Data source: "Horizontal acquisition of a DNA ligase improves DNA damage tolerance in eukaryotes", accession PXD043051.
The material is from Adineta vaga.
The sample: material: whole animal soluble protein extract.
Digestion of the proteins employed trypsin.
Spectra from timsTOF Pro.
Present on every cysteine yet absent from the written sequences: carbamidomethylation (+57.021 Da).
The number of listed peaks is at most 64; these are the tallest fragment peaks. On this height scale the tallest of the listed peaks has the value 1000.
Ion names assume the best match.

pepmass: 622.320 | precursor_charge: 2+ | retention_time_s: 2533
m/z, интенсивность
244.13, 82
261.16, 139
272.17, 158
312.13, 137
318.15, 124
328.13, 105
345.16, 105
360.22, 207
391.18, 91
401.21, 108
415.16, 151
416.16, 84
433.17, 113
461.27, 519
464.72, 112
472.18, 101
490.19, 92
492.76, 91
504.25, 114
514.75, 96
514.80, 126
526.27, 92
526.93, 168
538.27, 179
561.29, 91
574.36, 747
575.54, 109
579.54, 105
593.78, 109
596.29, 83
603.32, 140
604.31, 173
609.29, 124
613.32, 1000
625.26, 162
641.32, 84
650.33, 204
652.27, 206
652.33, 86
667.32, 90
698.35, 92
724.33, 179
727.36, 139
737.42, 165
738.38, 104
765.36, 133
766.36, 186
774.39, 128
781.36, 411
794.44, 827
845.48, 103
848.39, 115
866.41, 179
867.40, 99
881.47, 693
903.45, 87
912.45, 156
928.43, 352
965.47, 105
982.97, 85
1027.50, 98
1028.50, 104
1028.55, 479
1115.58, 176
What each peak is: y2 +NK = 261.16; y3 +V = 360.22; y4 +T = 461.27; y5 +L = 574.36; y6 +Y = 737.42; y7 +G = 794.44; y8 +S = 881.47; y9 +F = 1028.55; y10 +S = 1115.58; y2-NH3 = 244.13; b3-H2O = 345.16; b4-NH3 = 433.17; b5-NH3 = 490.19; b6-H2O = 652.27; b7-H2O = 765.36; b8-H2O = 866.41; b9-H2O = 965.47; parent-H2O^2 = 613.32
First choice: QSFSGYLTVNK
Conf.: 0.99
Modified residues: none
Molecular formula: C56H86N14O18
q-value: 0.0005
Neutral mass: 1242.625 Da